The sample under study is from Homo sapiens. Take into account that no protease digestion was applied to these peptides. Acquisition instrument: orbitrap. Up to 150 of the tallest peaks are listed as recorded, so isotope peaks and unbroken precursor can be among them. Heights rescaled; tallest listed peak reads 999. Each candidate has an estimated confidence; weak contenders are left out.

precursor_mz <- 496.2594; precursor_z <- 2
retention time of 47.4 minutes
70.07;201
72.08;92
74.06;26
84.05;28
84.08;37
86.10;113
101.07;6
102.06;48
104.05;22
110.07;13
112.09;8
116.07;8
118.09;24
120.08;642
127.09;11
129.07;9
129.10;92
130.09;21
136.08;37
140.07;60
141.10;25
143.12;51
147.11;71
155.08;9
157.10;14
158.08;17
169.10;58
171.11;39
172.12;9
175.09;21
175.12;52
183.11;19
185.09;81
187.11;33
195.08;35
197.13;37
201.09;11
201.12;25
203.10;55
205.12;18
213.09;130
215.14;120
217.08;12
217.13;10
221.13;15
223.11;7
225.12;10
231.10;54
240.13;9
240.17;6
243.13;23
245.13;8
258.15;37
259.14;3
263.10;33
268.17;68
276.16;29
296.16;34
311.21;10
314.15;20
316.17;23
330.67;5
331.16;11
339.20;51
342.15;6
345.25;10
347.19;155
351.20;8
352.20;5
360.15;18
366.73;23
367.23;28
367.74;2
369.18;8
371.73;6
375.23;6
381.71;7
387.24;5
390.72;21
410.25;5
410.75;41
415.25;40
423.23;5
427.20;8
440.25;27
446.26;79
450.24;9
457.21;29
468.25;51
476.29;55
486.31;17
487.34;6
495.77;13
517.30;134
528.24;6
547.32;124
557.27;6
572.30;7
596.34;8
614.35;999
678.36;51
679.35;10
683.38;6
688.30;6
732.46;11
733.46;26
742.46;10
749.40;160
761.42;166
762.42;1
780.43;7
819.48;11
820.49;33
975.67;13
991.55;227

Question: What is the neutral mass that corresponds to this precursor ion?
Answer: It comes to 990.504 Da, via (m/z − 1.00728) × 2.

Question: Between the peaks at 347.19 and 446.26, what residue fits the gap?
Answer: Gap: 99.07 | Match: valine (V) | Residue mass: 99.07

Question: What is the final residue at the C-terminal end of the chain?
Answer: Lysine, symbol K.

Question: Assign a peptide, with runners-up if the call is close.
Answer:
1. ETFPAVAEK - 0.99

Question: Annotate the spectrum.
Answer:
y6 614.35
F immonium 120.08
P immonium 70.07
y7 761.42
y3 347.19
y5 517.30
b2-H2O 213.09
V immonium 72.08
y1-H2O 129.10
y4 446.26
y1 147.11
PAV internal 268.17
PA internal 169.10
a2 203.10
b2 231.10
PAVA internal 339.20
PAVAE internal 468.25
AV-CO internal 143.12
a1 102.06
AV internal 171.11
K-NH3 immonium 84.08
y2-H2O 258.15
b4-H2O 457.21
y2 276.16
E-H2O immonium 84.05
T immonium 74.06
PA-CO internal 141.10
FPA internal 316.17
y1-NH3 130.09
b3-H2O 360.15
AE internal 201.09
FP-CO internal 217.13
AV internal isotope 172.12
FP internal 245.13
y6-H2O 596.34
b5-H2O 528.24
y8-NH3++ 423.23

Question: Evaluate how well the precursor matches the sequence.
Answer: Compared with the calculated m/z (496.2584), the error amounts to +2.1 ppm.

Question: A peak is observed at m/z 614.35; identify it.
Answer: m/z 614.35, ion y6, the last 6 residues (PAVAEK), charge 1+.